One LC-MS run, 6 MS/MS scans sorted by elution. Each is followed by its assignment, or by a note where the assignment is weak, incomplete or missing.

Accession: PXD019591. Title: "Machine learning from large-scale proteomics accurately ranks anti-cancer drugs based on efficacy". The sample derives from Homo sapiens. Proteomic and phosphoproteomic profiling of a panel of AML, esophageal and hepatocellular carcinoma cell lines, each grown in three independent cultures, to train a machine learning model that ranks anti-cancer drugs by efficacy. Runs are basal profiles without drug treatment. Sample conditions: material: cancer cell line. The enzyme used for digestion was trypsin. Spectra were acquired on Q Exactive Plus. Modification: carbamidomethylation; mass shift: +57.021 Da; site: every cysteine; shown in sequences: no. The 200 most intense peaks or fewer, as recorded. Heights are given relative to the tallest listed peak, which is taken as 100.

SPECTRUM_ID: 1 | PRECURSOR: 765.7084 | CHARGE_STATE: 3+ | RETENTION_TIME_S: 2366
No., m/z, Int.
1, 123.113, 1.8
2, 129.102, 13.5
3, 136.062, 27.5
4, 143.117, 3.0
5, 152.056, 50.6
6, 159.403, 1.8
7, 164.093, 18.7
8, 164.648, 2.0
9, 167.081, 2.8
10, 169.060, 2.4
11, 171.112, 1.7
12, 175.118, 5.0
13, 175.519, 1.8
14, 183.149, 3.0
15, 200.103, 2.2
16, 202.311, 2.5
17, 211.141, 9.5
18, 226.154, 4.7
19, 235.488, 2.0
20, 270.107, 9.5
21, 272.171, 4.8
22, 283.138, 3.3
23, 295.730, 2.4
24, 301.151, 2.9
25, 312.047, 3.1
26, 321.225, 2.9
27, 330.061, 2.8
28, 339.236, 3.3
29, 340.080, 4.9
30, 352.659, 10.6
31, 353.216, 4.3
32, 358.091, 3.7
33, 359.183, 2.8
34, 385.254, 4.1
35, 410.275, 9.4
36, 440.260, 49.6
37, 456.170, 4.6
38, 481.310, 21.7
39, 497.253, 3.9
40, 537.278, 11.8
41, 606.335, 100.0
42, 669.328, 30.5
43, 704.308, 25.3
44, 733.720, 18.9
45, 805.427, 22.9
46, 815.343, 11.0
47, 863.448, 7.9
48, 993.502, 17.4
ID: KPLAAPGDGEGLGQTAQPS(ph)PPAR, fairly confident
Marked peaks: y6-98 (606.335), y4 (440.260), y6 (704.308), y8-98 (805.427), b5 (481.310), b11 (993.502), y7-17 (815.343), y6^2+ (352.659), int(PGD) (270.107), b4 (410.275), y1 (175.118), b2 (226.154), int(PGDGE) (456.170), int(PLAA) (353.216), b11^2+ (497.253), b3 (339.236), int(QTA-18) (283.138), int(GL-28) (143.117), int(QTA) (301.151), b3-18 (321.225), int(AQ) (200.103), int(GL) (171.112)

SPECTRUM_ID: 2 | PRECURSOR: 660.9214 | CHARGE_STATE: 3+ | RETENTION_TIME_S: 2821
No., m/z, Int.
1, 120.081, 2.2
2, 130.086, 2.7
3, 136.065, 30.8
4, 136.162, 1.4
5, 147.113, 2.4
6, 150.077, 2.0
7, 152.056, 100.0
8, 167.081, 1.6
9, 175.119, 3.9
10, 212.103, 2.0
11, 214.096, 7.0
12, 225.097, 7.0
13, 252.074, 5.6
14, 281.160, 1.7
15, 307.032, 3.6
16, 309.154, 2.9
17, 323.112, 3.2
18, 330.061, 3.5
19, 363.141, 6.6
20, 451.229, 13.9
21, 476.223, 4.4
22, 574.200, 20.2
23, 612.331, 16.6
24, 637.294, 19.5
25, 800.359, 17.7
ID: SHS(ph)S(ph)LPPNNSYADFER, leaning; SHS(ph)SLPPNNS(ph)YADFER, doubtful
Marked peaks (best match): b5-98 (574.200), y5 (637.294), y6 (800.359), y3 (451.229), b2 (225.097), y1 (175.119), int(PPN) (309.154), Imm-F (120.081)

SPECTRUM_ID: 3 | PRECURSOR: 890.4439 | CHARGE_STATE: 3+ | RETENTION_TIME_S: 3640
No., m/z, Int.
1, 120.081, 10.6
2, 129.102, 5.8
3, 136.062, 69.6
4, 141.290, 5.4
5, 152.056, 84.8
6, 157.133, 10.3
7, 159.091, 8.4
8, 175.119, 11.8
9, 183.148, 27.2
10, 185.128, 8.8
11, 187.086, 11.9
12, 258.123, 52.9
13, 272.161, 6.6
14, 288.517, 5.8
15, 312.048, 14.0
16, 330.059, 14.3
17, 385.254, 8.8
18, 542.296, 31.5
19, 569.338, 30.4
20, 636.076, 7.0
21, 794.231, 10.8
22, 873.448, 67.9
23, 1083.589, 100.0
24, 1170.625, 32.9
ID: ALSYAS(ph)LDKEDLLSPINQNTLQR, tentative; ALSY(ph)ASLDKEDLLSPINQNTLQR, doubtful; ALS(ph)YASLDKEDLLSPINQNTLQR, doubtful
Marked peaks (best match): y9 (1083.589), y7 (873.448), y10 (1170.625), y9^2+ (542.296), y1 (175.119), a2 (157.133), b2 (185.128), b3 (272.161)

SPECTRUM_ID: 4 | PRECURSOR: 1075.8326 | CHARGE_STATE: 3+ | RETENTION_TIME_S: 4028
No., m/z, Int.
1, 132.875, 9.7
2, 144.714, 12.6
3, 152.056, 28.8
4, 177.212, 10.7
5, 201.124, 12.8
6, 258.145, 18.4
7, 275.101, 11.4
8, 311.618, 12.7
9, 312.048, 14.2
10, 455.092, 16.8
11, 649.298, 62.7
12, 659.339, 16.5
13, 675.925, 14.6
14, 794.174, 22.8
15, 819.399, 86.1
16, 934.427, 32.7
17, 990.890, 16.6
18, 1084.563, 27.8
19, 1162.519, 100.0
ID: SLGLALTHSFGPSLADTDLS(ph)PMDGISTCGPK, tentative; SLGLALTHSFGPS(ph)LADTDLSPMDGISTCGPK, doubtful
Marked peaks (best match): y11 (1162.519), y8 (819.399), y6 (649.298), y9 (934.427), b11 (1084.563), b3 (258.145), b2 (201.124)

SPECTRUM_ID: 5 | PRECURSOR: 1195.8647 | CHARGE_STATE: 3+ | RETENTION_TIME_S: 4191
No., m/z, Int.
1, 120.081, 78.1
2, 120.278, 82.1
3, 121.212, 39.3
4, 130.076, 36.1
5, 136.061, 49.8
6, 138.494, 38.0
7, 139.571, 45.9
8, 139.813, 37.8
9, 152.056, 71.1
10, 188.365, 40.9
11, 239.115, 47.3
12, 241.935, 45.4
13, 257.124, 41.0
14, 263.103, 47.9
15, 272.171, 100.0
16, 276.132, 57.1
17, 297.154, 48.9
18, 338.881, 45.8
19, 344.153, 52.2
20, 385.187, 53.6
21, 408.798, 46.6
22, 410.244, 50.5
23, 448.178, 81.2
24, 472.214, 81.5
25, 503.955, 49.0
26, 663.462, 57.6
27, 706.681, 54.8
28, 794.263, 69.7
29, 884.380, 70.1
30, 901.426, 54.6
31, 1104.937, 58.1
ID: no reliable match

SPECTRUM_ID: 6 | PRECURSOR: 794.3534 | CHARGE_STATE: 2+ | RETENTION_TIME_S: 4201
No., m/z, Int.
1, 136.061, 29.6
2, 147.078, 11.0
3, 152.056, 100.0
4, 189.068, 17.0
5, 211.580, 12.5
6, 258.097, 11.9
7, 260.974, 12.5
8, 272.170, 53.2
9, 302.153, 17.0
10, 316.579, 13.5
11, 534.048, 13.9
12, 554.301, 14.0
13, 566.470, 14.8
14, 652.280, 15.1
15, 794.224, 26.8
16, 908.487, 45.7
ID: MGLLS(ph)PSGIGGVS(ph)PR, fairly confident
Marked peaks: y2 (272.170), y10-98 (908.487), b3 (302.153), b2 (189.068), y6 (652.280), y6-98 (554.301)